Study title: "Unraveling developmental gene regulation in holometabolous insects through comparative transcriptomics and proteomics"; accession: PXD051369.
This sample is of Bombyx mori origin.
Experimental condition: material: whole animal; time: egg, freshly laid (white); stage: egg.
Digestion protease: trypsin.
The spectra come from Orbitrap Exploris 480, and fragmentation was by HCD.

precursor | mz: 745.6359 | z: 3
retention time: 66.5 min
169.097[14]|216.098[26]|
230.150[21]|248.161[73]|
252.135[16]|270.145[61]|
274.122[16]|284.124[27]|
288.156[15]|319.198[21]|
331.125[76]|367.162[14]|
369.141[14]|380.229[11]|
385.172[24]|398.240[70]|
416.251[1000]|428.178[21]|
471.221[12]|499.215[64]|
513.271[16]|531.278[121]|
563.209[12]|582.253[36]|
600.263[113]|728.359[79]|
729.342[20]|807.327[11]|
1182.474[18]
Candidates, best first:
  LC[+57.0215]TMGDTHHPDYPFHDEY (prob. 60%)
Assignments: 274.12 b2+; 563.21 y4+; 807.33 y6+; 1182.47 y9+